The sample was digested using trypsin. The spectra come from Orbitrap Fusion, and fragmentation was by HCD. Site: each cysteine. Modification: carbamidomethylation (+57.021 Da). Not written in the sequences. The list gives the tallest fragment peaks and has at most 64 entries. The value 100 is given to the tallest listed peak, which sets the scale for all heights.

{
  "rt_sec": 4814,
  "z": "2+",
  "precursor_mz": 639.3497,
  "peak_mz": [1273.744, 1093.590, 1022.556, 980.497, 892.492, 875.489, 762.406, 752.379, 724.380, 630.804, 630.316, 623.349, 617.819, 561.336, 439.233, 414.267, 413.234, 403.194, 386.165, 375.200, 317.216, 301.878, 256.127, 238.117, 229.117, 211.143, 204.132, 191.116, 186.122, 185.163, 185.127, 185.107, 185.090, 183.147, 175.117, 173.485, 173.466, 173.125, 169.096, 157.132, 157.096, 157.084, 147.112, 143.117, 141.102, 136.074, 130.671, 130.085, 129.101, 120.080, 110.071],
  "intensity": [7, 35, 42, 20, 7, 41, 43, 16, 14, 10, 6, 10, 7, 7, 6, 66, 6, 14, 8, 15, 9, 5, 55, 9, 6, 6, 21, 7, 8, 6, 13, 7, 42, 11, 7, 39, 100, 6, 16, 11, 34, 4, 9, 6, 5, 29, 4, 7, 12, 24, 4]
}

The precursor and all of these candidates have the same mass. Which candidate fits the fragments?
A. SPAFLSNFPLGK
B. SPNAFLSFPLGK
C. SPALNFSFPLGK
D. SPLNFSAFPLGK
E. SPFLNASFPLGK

A
Counting the matched b and y ions gives 12 for A, 8 for B, 10 for C, 7 for D and 8 for E.

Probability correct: 99%
What each peak is: imm. F (120.080) | y1-H2O (129.101) | y1-NH3 (130.085) | internal-PA-CO (141.102) | y1 (147.112) | a2 (157.096) | internal-PA (169.096) | internal-PL-CO (183.147) | b2 (185.090) | y2-H2O (186.122) | y2 (204.132) | internal-PL (211.143) | b3-H2O (238.117) | b3 (256.127) | y3 (317.216) | a4 (375.200) | b4 (403.194) | y4 (414.267) | y5 (561.336) | internal-PAFLSN (630.316) | y7 (762.406) | y8 (875.489) | y9 (1022.556) | y10 (1093.590)